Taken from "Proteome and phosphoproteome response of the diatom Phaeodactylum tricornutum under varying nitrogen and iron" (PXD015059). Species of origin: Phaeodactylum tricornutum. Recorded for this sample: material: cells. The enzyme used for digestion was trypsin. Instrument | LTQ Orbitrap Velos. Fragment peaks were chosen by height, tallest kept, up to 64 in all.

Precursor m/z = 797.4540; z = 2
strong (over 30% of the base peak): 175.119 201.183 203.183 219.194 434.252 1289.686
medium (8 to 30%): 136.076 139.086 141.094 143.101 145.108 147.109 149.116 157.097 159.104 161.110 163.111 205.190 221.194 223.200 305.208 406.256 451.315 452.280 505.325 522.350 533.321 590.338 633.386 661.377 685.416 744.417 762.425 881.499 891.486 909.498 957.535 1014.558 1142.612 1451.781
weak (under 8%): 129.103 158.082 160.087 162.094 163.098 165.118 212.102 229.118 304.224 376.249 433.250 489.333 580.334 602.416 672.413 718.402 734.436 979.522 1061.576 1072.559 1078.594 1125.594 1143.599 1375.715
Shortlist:
- (itraq8)-EVGATFYAK(itraq8): 99%
Taxon: Phaeodactylum tricornutum | Measured neutral mass: 1592.893 Da | Residues whose order the peaks leave open: none
Peak labels:
b1	434.252
y1	451.315
cleaved tag	305.208
b5	762.425
b2	533.321
b3	590.338
b4	661.377
Imm-Y	136.076
a1	406.256
y2	522.350
b6	909.498
b5-H2O	744.417
a2	505.325
a4	633.386
a6	881.499
y3	685.416
b6-H2O	891.486
b8	1143.599
b7	1072.559
b8-H2O	1125.594
y7	1061.576